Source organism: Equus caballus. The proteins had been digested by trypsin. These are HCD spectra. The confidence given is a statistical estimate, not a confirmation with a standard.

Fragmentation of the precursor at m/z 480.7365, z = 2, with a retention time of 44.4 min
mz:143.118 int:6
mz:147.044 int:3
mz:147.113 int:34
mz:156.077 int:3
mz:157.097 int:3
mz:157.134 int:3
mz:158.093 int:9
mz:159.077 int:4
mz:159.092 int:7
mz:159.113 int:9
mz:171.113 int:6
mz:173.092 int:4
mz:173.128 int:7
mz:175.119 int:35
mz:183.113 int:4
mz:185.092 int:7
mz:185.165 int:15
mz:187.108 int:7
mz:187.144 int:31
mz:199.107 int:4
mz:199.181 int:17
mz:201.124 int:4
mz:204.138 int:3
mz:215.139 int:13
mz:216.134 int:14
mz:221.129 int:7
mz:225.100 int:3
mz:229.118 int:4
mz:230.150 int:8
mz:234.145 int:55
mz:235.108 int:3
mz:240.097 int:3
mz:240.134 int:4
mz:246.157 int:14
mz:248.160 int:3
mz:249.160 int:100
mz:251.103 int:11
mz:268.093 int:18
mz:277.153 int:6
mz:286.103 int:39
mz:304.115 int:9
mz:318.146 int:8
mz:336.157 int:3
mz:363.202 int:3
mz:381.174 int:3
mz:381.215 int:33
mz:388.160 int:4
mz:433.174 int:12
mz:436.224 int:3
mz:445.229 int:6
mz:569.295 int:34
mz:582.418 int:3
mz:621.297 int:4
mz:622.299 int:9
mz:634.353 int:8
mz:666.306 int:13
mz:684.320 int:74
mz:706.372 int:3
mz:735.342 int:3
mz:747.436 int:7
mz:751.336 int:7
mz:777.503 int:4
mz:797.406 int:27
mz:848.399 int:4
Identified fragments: a2 at 249.160 | y6 at 684.320 | y2 at 234.145 | internal-DST-H2O at 286.103 | y5 at 569.295 | y1 at 147.113 | y3 at 381.215 | y7 at 797.406 | y2-H2O at 216.134 | y6-H2O at 666.306 | internal-DST at 304.115 | internal-STF-H2O at 318.146 | b2 at 277.153 | internal-LD-CO at 201.124 | internal-LD at 229.118 | internal-FS at 235.108 | y3-H2O at 363.202 | internal-STF at 336.157
Candidates, best first: {"YLDSTFSK": "almost certain, 99%"}
Mods: none; Chemical formula: C44H65N9O15; Error: -1.6 ppm; Share of listed intensity explained: 57%; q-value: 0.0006; Protein match: Coagulation factor V (F5, F7DZ01); Residues the ladder does not order: S4-T5